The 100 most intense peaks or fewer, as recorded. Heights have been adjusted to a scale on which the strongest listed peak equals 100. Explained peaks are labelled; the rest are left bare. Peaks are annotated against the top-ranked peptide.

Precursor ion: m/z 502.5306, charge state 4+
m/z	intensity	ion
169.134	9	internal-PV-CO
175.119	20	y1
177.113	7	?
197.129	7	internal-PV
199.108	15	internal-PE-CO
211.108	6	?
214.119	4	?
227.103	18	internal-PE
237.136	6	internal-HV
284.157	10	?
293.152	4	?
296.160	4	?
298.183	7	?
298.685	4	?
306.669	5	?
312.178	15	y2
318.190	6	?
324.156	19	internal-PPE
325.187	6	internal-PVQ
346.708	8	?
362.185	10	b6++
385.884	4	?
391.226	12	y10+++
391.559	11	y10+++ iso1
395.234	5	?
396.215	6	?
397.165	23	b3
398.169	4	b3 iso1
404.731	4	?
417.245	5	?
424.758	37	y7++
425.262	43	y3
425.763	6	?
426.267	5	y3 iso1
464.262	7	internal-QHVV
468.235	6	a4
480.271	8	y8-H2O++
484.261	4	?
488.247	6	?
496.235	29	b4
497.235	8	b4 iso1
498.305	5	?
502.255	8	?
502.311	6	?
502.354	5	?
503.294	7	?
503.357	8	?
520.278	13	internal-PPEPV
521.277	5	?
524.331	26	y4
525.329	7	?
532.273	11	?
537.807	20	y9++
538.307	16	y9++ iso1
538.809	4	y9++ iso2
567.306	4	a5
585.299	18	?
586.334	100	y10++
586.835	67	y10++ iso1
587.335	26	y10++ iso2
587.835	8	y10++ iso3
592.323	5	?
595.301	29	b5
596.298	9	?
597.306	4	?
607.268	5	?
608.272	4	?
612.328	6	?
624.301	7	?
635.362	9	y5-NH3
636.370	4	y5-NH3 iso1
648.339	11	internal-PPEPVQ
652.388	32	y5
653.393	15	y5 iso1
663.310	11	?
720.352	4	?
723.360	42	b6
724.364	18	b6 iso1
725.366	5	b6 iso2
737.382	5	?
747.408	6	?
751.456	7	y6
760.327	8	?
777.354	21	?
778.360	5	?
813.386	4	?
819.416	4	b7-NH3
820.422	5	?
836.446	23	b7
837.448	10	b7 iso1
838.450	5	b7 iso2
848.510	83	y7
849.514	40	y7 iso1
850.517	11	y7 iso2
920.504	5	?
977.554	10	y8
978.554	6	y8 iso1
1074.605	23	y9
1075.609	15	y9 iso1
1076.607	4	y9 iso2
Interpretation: MQHVVQLPPEPVQVLHR - very strong
Molecular formula: C90H147N27O23S
Theoretical neutral mass: 2006.0884 Da
Explained intensity: 77%
Source protein: DNA-binding protein SATB2 (SATB2, Q9UPW6)
Observed mass: 2006.093 Da
Order taken from the database: M1-H3

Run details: Species: Homo sapiens. Recorded for this sample: strain: U2OS; treatment: untreated; time: 0 h; extract: His10-SUMO-2 conjugate purification (denaturing). Enzyme: trypsin. Method used for fragmentation: HCD.